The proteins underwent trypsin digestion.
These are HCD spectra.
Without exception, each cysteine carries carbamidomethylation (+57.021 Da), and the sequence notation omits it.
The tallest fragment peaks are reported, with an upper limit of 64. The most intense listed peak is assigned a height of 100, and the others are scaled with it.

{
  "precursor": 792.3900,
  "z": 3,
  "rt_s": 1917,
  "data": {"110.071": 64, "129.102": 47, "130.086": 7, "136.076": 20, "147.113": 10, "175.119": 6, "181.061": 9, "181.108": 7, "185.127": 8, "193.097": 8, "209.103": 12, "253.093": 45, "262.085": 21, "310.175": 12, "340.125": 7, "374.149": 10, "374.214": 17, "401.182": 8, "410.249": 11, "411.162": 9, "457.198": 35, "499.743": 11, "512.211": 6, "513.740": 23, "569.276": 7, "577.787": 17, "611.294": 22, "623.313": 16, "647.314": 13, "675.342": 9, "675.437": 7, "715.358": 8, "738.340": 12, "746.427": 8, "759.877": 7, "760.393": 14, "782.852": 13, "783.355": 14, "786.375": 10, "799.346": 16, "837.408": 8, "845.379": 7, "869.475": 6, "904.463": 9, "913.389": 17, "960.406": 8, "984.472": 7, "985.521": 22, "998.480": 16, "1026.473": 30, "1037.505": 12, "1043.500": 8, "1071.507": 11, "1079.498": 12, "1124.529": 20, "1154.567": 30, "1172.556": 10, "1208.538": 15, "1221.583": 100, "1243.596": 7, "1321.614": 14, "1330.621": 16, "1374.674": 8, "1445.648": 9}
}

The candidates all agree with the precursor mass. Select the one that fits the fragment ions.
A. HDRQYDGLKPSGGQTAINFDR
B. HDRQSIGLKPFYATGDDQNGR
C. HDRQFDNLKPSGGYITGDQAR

Option C, HDRQFDNLKPSGGYITGDQAR. Matches (b and y ions) = 3 for A, 2 for B and 17 for C.

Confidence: confident, 99%
Peak labels: 1221.58 (y12); 110.07 (immonium H); 253.09 (b2); 457.20 (b7 2+); 1026.47 (b8); 1154.57 (b9); 513.74 (b8 2+); 611.29 (y12 2+); 1124.53 (y11); 136.08 (immonium Y); 913.39 (b7); 577.79 (b9 2+); 374.21 (y3); 799.35 (b6); 998.48 (a8); 760.39 (y7); 1321.61 (b11-NH3); 647.31 (y6); 1037.51 (y10); 786.38 (parent-H2O 3+); 675.34 (y13 2+); 837.41 (y16-H2O 2+); 569.28 (b9-NH3 2+); 175.12 (y1)